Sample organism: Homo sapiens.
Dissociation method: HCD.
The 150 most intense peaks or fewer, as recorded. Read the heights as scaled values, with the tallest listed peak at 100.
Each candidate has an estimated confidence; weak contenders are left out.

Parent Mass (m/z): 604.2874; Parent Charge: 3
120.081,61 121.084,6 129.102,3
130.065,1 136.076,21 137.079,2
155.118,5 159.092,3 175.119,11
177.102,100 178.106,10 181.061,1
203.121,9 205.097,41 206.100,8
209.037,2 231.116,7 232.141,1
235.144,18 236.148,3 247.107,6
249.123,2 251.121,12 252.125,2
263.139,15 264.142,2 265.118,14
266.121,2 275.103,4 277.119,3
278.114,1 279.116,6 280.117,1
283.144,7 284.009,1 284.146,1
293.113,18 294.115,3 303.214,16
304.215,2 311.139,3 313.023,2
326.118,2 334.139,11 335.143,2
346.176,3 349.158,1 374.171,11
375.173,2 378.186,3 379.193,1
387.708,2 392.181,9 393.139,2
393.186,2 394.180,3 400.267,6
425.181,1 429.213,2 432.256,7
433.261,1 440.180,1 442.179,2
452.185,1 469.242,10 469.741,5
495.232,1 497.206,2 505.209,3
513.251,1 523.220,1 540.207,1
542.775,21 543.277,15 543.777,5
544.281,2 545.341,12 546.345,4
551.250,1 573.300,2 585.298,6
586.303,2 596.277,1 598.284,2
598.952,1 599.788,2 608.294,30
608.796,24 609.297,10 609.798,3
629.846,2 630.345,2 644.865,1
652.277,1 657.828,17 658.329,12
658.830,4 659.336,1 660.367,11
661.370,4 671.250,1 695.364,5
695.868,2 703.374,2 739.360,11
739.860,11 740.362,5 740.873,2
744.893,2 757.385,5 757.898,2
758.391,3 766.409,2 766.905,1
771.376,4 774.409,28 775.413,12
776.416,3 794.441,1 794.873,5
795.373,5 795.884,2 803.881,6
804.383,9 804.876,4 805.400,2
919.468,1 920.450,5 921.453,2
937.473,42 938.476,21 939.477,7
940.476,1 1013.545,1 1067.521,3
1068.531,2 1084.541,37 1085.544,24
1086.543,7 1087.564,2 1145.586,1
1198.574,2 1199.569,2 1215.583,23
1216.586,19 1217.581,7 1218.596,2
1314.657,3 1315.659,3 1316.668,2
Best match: GFEYVMFYNDIEKR
How sure: 99%
Error: +0.4 ppm
Share of listed intensity explained: 90%
Cleavages seen: 12 of 13
Protein: Acyl-coenzyme A thioesterase THEM4 (THEM4, Q5T1C6)
Measured neutral mass: 1809.840 Da
Fragment ions:
177.10 → a2
120.08 → Imm-F
937.47 → y7
205.10 → b2
1084.54 → y8
608.29 → y9(2+)
774.41 → y6
608.80 → y9(2+) 13C
1085.54 → y8 13C
1215.58 → y9
542.78 → y8(2+)
938.48 → y7 13C
136.08 → Imm-Y
1216.59 → y9 13C
293.11 → internal EY
235.14 → internal YV-CO
657.83 → y10(2+)
303.21 → y2
543.28 → y8(2+) 13C
263.14 → internal YV
265.12 → internal EY-CO
545.34 → y4
251.12 → internal MF-CO
658.33 → y10(2+) 13C
775.41 → y6 13C
334.14 → b3
739.86 → y11(2+) 13C
660.37 → y5
374.17 → internal EYV-H2O
175.12 → y1
739.36 → y11(2+)
178.11 → a2 13C
469.24 → y7(2+)
609.30 → y9(2+) 13C2
392.18 → internal EYV
804.38 → y12(2+) 13C
203.12 → internal VM-CO
206.10 → b2 13C
1217.58 → y9 13C2
939.48 → y7 13C2
231.12 → internal VM
1086.54 → y8 13C2
283.14 → internal FY-CO
432.26 → y3
279.12 → internal MF
803.88 → y12(2+)
121.08 → Imm-F 13C
469.74 → y7(2+) 13C
740.36 → y11(2+) 13C2
795.37 → y12-NH3(2+)
920.45 → y7-NH3
543.78 → y8(2+) 13C2
757.39 → y6-NH3
794.87 → y12-H2O(2+)
661.37 → y5 13C
658.83 → y10(2+) 13C2
546.35 → y4 13C
275.10 → internal EY-H2O
1067.52 → y8-NH3
1314.66 → y10
394.18 → internal YVM
1315.66 → y10 13C
277.12 → internal FE
776.42 → y6 13C2
758.39 → y6-NH3 13C
236.15 → internal YV-CO 13C
378.19 → internal VMF
609.80 → y9(2+) 13C3
311.14 → internal FY
294.12 → internal EY 13C
304.22 → y2 13C
497.21 → b4
264.14 → internal YV 13C
252.13 → internal MF-CO 13C
249.12 → internal FE-CO
335.14 → b3 13C
387.71 → y6(2+)
266.12 → internal EY-CO 13C
375.17 → internal EYV-H2O 13C
393.19 → internal EYV 13C
442.18 → internal MFY
1068.53 → y8-NH3 13C
137.08 → Imm-Y 13C
1316.67 → y10 13C2
544.28 → y8(2+) 13C3
921.45 → y7-NH3 13C
598.28 → precursor-H2O(3+)
393.14 → internal YND
379.19 → internal VMF 13C
523.22 → internal EYVM
425.18 → internal FYN
440.18 → internal FEY
596.28 → b5
280.12 → internal MF 13C
284.15 → internal FY-CO 13C
919.47 → y7-H2O
659.34 → y10(2+) 13C3
278.11 → internal YN
940.48 → y7 13C3
540.21 → internal FYND
433.26 → y3 13C